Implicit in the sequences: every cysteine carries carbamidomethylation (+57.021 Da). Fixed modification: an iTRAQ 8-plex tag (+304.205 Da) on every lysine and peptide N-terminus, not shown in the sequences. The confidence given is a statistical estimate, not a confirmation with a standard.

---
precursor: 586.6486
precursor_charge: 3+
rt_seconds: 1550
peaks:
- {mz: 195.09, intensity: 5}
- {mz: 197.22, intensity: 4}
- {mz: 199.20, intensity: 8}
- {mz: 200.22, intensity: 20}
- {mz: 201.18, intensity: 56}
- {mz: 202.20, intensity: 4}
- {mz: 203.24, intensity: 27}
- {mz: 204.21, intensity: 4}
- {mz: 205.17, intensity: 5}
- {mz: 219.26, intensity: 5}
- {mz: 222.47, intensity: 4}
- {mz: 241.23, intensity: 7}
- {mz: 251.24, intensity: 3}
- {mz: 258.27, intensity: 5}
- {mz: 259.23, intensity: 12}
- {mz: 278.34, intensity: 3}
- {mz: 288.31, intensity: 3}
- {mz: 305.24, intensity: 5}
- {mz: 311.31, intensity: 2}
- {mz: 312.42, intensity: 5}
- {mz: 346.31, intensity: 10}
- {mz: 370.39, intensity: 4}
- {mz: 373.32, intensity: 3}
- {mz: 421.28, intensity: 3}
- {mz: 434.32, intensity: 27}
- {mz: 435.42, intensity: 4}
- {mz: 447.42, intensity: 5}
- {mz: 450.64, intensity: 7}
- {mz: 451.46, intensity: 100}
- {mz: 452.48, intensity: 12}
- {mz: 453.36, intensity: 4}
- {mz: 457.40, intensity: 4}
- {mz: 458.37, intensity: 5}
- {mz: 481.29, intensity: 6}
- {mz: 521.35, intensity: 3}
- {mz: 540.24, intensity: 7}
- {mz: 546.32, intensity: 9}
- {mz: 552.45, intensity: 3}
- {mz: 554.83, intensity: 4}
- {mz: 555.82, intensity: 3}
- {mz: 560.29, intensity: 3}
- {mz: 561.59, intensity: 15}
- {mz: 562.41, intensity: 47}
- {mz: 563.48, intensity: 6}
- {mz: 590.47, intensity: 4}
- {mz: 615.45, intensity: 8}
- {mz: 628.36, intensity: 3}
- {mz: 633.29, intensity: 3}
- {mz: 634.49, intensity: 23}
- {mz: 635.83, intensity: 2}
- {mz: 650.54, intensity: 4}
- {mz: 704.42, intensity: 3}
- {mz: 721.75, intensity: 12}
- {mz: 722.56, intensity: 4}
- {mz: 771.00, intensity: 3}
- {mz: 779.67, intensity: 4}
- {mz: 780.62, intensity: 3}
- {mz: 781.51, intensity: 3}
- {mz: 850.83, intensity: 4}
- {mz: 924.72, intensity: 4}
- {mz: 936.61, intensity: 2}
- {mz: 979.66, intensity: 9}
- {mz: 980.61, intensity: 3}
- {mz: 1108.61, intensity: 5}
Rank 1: ESLSEEEAQK
Probability: 0.99
Mods: only the fixed ones | Molecular formula: C60[13C]14H124N18[15N]2O28 | Precursor error: -3.7 ppm | Matched intensity: 47% | Backbone bonds with an ion: 8 of 9 | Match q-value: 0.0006 | Observed mass: 1756.924 Da
Fragment annotation: 434.32 b1 | 435.42 b1 isotope | 451.46 y1 | 452.48 y1 isotope | 521.35 b2 | 561.59 y2-H2O | 562.41 y2-NH3 or y7++ | 590.47 b8++ | 634.49 b3 | 650.54 y3 | 721.75 b4 | 722.56 b4 isotope | 779.67 y4 | 979.66 b6 | 980.61 b6 isotope | 1108.61 b7

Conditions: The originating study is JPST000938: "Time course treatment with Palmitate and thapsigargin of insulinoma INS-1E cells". The sample material stems from Rattus rattus. The sample: material: INS-1E insulinoma cells; strain: INS-1E. The sample was digested using trypsin. Precursors were fragmented using CID; instrument: LTQ Orbitrap Velos. Fragment masses are of low resolution, good to about 0.5 m/z.